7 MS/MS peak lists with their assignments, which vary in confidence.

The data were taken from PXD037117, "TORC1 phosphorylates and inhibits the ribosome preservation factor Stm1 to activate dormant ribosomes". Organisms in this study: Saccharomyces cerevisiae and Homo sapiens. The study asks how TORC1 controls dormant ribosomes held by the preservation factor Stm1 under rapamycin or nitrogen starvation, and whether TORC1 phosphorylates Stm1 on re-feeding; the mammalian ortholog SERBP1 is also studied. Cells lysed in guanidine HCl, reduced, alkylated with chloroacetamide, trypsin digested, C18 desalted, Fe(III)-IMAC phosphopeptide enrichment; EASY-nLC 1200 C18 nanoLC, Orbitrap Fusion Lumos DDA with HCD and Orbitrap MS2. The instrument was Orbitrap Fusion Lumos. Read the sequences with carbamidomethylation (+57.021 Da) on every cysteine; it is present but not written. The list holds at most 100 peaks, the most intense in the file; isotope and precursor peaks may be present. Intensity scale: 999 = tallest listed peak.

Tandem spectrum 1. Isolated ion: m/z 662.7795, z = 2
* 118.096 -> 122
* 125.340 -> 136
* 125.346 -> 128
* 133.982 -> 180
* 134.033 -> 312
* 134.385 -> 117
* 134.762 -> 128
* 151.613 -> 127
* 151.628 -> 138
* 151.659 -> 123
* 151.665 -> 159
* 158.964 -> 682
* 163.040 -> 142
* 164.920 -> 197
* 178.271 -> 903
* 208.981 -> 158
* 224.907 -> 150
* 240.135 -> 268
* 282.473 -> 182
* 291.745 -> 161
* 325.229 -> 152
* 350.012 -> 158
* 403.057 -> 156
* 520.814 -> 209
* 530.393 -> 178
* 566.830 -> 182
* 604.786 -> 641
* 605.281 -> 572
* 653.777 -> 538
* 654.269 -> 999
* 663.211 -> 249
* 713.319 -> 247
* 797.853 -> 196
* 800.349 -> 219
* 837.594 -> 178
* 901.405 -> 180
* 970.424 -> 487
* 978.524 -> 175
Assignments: no ion series assigned
First choice: no confident match

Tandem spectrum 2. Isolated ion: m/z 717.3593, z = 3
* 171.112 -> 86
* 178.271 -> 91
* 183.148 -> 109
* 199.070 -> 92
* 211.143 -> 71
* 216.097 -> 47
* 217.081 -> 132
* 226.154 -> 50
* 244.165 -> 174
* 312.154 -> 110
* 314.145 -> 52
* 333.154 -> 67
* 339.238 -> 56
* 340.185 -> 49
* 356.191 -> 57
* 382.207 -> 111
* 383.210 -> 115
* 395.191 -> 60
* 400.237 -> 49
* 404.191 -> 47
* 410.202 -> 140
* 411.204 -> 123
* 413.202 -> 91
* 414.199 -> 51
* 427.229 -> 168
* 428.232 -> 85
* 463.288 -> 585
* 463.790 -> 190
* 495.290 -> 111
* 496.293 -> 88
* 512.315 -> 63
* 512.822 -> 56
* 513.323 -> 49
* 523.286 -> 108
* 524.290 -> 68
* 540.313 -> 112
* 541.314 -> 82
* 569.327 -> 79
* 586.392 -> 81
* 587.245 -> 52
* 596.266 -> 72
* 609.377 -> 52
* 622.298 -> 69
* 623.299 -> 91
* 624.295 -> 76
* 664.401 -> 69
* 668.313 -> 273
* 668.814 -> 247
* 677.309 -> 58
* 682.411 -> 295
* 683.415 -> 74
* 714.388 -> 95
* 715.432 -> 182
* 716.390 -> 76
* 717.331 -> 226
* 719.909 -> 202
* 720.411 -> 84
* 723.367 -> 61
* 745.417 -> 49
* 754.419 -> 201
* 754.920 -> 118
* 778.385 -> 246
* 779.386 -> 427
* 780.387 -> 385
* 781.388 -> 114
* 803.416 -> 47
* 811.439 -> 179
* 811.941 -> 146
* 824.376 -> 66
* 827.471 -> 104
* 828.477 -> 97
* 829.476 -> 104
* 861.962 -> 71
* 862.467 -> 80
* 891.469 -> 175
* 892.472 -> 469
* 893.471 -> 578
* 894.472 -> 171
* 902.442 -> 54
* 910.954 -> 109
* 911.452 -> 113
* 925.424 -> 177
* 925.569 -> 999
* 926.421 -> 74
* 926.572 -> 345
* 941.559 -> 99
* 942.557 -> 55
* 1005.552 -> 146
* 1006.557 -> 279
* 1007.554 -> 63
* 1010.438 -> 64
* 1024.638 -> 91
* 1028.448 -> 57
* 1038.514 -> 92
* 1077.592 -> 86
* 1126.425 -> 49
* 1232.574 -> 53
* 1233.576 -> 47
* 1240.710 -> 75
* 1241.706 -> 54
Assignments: 199.070 is b2-H2O, 217.081 is b2, 226.154 is y2-H2O, 244.165 is y2, 312.154 is b3-H2O, 339.238 is y3-H2O, 340.185 is internal PIE, 413.202 is b4-H2O, 414.199 is b4-H2O+i, 463.288 is y8^2, 463.790 is y8^2+i, 569.327 is internal PIETK, 586.392 is y5, 682.411 is internal PIETKL, 683.415 is internal PIETKL+i, 715.432 is y6, 719.909 is y13^2, 720.411 is y13^2+i, 754.419 is y14-H3PO4^2, 754.920 is y14-H3PO4^2+i, 811.439 is y15-H3PO4^2, 811.941 is y15-H3PO4^2+i, 861.962 is y16-H3PO4^2, 862.467 is y16-H3PO4^2+i, 902.442 is y16-NH3^2, 910.954 is y16^2, 911.452 is y16^2+i, 925.569 is y8, 926.572 is y8+i, 1024.638 is y9, 1028.448 is b10-H3PO4, 1126.425 is b10, 1240.710 is y11, 1241.706 is y11+i
First choice: ESITNS(+79.97)PTSEVPIETKLPK
Certainty: very high

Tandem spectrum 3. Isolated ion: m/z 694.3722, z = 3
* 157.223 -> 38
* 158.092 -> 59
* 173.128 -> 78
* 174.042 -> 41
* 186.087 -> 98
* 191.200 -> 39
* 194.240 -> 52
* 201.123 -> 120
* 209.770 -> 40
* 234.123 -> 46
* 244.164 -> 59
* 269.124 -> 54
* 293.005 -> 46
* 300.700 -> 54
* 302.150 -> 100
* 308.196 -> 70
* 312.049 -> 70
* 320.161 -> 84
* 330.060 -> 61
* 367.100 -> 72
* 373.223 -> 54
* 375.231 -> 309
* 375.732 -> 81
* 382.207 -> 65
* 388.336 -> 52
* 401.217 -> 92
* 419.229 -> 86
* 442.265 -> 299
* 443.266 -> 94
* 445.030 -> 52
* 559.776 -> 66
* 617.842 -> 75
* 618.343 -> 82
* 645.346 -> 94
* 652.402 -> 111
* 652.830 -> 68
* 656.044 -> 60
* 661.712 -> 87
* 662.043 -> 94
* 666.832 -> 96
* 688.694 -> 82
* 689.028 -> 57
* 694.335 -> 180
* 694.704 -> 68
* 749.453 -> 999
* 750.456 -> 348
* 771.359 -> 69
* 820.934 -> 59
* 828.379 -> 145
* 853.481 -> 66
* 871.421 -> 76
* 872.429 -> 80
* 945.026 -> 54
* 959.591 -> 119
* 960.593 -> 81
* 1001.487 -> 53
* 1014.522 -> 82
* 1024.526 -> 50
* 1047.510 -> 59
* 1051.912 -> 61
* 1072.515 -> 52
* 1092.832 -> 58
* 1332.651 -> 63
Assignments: no ion series assigned
First choice: unknown

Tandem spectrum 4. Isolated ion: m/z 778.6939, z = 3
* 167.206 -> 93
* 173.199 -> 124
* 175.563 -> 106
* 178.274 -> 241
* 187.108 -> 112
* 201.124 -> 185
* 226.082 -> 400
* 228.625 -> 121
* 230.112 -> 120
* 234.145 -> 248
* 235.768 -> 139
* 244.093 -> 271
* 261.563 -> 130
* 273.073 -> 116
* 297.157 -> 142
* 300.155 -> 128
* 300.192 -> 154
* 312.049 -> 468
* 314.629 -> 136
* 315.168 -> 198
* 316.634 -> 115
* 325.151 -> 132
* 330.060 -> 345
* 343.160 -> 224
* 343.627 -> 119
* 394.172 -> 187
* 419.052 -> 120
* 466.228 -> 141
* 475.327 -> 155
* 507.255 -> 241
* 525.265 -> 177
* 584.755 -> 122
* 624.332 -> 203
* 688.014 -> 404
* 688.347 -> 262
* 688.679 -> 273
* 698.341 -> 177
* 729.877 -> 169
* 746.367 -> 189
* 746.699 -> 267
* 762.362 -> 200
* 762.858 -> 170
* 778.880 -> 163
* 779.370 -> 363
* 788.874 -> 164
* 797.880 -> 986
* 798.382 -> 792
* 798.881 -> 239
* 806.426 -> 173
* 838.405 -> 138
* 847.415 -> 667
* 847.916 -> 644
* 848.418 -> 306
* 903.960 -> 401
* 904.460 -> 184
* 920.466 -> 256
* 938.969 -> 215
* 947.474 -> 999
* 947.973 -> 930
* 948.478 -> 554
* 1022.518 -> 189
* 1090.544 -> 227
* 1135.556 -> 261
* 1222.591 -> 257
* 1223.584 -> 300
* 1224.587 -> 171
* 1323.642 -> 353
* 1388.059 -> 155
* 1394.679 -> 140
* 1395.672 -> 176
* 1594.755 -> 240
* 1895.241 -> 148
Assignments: 187.108 is internal SV, 201.124 is internal SL, 234.145 is y2, 244.093 is b3-H3PO4, 300.155 is internal VAE, 300.192 is internal VSL, 343.160 is b4-H3PO4, 475.327 is y4, 762.362 is y14^2, 762.858 is y14^2+i, 788.874 is y15-H2O^2, 797.880 is y15^2, 798.382 is y15^2+i, 798.881 is y15^2+2i, 806.426 is y7, 838.405 is y16-H2O^2, 847.415 is y16^2, 847.916 is y16^2+i, 848.418 is y16^2+2i, 903.960 is y17^2, 904.460 is y17^2+i, 920.466 is y8, 938.969 is y18-NH3^2, 947.474 is y18^2, 947.973 is y18^2+i, 948.478 is y18^2+2i, 1135.556 is y10, 1222.591 is y11, 1223.584 is y11+i, 1224.587 is y11+2i, 1323.642 is y12, 1394.679 is y13, 1395.672 is y13+i, 1594.755 is y15
First choice: SS(+79.97)SVSLVAEATSNTNSEDKLSK
Certainty: low
Other possibilities: S(+79.97)SSVSLVAEATSNTNSEDKLSK (very low); SSS(+79.97)VSLVAEATSNTNSEDKLSK (very low)
The peaks do not settle the modification site.

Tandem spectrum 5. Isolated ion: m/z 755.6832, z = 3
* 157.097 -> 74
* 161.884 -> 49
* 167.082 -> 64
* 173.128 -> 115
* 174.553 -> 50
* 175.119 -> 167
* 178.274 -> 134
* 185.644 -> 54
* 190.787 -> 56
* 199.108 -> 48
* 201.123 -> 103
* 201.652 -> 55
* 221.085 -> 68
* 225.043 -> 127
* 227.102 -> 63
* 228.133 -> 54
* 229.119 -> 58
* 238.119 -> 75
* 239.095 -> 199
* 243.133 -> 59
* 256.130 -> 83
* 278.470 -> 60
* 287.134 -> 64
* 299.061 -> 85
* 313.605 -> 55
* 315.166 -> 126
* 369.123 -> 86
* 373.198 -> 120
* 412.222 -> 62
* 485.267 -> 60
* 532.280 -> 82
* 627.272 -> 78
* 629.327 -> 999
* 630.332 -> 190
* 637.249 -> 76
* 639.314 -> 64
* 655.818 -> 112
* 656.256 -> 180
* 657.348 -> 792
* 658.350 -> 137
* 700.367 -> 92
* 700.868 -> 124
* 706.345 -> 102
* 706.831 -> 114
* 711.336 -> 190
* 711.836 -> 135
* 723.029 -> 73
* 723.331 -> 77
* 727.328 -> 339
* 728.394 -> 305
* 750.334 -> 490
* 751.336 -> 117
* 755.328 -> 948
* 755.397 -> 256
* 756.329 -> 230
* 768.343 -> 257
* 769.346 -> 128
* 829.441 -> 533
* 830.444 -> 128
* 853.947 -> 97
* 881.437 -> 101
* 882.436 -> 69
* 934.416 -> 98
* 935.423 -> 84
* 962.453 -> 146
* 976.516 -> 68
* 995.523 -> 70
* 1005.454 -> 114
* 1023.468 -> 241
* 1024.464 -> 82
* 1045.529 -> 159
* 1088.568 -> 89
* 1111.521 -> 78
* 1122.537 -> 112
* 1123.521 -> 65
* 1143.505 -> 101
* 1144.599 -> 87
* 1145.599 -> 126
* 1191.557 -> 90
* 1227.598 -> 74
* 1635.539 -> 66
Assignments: 173.128 is internal SL-CO, 175.119 is y1, 199.108 is internal PE-CO, 201.123 is internal SL, 227.102 is internal PE, 229.119 is internal EV, 238.119 is internal PSA-H2O, 256.130 is internal PSA, 287.134 is y2-NH3, 315.166 is y5^2, 373.198 is b3-H3PO4, 532.280 is y4, 629.327 is y5, 630.332 is y5+i, 637.249 is b5-H2O, 700.367 is y13-H3PO4^2, 700.868 is y13-H3PO4^2+i, 723.029 is precursor-H3PO4^3, 728.394 is y6, 750.334 is b6-H2O, 751.336 is b6-H2O+i, 768.343 is b6, 769.346 is b6+i, 829.441 is y7, 830.444 is y7+i, 934.416 is b8-H2O, 935.423 is b8-H2O+i, 976.516 is y8, 1005.454 is b9-H2O, 1023.468 is b9, 1024.464 is b9+i, 1045.529 is y9-H3PO4, 1122.537 is b10, 1143.505 is y9, 1144.599 is y10-H3PO4, 1191.557 is b11-H3PO4
First choice: RFS(+79.97)PSLPSAVS(+79.97)FTVPEVER
Certainty: very high

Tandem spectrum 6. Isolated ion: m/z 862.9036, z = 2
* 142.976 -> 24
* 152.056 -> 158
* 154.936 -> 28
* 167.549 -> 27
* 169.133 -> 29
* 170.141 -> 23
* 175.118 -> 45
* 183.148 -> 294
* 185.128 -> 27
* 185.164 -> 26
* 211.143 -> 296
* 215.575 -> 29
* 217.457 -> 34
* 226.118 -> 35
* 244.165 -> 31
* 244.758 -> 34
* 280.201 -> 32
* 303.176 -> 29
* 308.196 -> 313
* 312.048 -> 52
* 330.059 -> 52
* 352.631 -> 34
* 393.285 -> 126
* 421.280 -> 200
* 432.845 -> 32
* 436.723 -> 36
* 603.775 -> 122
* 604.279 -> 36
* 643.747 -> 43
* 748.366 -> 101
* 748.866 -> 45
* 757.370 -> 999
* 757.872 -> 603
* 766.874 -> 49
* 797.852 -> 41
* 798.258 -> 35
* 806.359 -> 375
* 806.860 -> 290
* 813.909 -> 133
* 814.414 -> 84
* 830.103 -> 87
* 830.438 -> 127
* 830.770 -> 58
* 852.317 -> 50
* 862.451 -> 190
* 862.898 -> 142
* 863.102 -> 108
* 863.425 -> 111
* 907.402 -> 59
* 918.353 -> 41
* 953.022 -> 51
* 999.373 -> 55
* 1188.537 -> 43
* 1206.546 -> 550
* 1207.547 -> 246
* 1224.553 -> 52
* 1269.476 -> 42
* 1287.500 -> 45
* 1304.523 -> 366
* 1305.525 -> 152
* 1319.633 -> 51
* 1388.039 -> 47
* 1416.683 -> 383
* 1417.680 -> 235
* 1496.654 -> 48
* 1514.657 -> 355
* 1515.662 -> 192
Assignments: 175.118 is y1, 183.148 is a2, 211.143 is b2, 280.201 is a3, 308.196 is b3, 393.285 is a4, 421.280 is b4, 603.775 is y11-H3PO4^2, 604.279 is y11-H3PO4^2+i, 757.370 is y14-H3PO4^2, 757.872 is y14-H3PO4^2+i, 797.852 is y14-NH3^2, 806.359 is y14^2, 806.860 is y14^2+i, 813.909 is precursor-H3PO4^2, 814.414 is precursor-H3PO4^2+i, 862.898 is precursor^2, 907.402 is y8-H3PO4, 1206.546 is y11-H3PO4, 1207.547 is y11-H3PO4+i, 1287.500 is y11-NH3, 1304.523 is y11, 1305.525 is y11+i, 1319.633 is y12-H3PO4, 1416.683 is y13-H3PO4, 1417.680 is y13-H3PO4+i, 1496.654 is y13-H2O, 1514.657 is y13, 1515.662 is y13+i
First choice: LPPLPTTSNSNFNS(+79.97)R
Certainty: moderate
Other possibilities: LPPLPTTSNS(+79.97)NFNSR (very low)
The peaks do not settle the modification site.

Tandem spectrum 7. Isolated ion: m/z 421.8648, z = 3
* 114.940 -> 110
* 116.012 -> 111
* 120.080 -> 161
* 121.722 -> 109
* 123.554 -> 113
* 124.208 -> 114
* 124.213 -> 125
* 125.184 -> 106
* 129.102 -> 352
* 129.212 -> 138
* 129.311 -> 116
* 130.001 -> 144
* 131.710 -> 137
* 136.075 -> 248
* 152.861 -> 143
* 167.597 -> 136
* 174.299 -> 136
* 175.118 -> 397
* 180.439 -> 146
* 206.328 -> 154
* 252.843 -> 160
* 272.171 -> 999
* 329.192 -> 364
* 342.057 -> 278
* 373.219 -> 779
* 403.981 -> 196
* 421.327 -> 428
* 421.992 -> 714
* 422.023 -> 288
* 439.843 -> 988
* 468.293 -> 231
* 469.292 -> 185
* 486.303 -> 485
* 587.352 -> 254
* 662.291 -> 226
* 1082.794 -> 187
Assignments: 136.075 is imm Y, 175.118 is y1, 272.171 is y2, 373.219 is y3, 468.293 is y4-H2O, 486.303 is y4, 587.352 is y5
First choice: KYSMS(+79.97)TLTPR
Certainty: low
Other possibilities: KYS(+79.97)MSTLTPR (low)
The peaks do not settle the modification site.